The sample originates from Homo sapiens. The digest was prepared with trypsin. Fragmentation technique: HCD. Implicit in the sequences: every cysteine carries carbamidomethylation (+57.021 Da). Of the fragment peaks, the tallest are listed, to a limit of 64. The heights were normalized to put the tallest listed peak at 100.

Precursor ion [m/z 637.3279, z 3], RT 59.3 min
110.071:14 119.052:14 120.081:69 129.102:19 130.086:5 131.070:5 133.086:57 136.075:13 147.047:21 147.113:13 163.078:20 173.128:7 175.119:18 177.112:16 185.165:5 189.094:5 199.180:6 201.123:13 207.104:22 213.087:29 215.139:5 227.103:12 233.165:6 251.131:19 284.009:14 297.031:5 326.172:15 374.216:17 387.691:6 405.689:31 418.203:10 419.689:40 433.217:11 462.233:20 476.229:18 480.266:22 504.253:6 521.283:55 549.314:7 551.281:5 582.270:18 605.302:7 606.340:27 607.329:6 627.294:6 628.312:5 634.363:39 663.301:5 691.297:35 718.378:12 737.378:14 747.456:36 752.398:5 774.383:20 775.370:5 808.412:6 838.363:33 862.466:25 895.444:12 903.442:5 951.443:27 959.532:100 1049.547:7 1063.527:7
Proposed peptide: (+43.01)-Q(+0.98)IMHHFIPDLLFAQR
Est. probability: 99%
Modifications: carbamylation on the N-terminus and deamidation on Q1
Theoretical neutral mass: 1908.9669 Da
Mass error: -2.6 ppm
Cleavages seen: 9 of 14
Source protein: Paired amphipathic helix protein Sin3a (SIN3A, Q96ST3)
Location: 814-828
Observed mass: 1908.962 Da
Peak identities:
| m/z | ion |
|---|---|
| 175.119 | y1 |
| 374.216 | y3 |
| 521.283 | y4 |
| 634.363 | y5 |
| 747.456 | y6 |
| 862.466 | y7 |
| 959.532 | y8 |
| 480.266 | y8^2 |
| 691.297 | b5 |
| 838.363 | b6 |
| 419.689 | b6^2 |
| 951.443 | b7 |
| 476.229 | b7^2 |
| 582.270 | b9^2 |
| 504.253 | y4-NH3 |
| 663.301 | a5 |
| 213.087 | int(PD) |
| 326.172 | int(IPD) |
| 110.071 | immonium H |
| 120.081 | immonium F |